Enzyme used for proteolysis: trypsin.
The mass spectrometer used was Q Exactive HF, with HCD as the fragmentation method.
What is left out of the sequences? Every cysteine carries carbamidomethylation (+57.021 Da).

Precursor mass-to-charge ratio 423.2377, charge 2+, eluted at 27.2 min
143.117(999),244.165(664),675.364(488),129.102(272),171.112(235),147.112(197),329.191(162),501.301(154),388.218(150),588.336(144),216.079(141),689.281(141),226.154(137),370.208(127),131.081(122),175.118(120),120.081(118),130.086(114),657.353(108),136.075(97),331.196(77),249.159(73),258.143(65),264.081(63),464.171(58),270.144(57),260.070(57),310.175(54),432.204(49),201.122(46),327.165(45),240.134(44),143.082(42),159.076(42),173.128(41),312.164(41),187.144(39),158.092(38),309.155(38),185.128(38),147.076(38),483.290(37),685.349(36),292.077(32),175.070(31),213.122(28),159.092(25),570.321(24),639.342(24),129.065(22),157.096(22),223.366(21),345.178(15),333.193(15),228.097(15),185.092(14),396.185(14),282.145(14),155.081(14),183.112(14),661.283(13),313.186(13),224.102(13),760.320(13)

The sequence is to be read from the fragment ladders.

A neutral mass of 844.461 Da follows from the precursor at m/z 423.2377 with charge 2+.

y ladder, starting at 19.018 for water plus a proton, read from the C-terminus:
y1 147.112: +128.094 = K
y2 244.165: +97.053 = P
y3 331.196: +87.031 = S
y4 388.218: +57.022 = G
y5 501.301: +113.083 = L/I
y6 588.336: +87.035 = S
y7 675.364: +87.028 = S
How far from the last y ion to MH+? 170.10 = a mass that would fit A + V, or G + L/I

b series (read from the N-terminus; start 1.007, a proton):
b2 171.112: +170.105 = a mass that would fit A + V, or G + L/I
b3 258.143: +87.031 = S
b4 345.178: +87.035 = S

These steps get as far as [170.105]SSLGSPK, leaving the gaps open. L is written for L/I.

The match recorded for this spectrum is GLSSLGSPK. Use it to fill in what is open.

Gap 170.105 -> GL (170.106)
Its calculated mass is 844.465 Da, and the precursor gives 844.461.

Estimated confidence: 99%
Fragment matches: y1 at 147.112, y2 at 244.165, y3 at 331.196, y4 at 388.218, y5 at 501.301, y6 at 588.336, y7 at 675.364, b2 at 171.112, b3 at 258.143, b4 at 345.178, y1-H2O at 129.102, y1-NH3 at 130.086, y2-H2O at 226.154, y3-H2O at 313.186, y4-H2O at 370.208, y5-H2O at 483.290, y6-H2O at 570.321, y7-H2O at 657.353, b3-H2O at 240.134, b4-H2O at 327.165, a2 at 143.117, int SS-CO at 147.076, int SP-CO at 157.096, int LS-CO at 173.128, int SS at 175.070, int LS-H2O at 183.112, int SP at 185.092, int LS at 201.122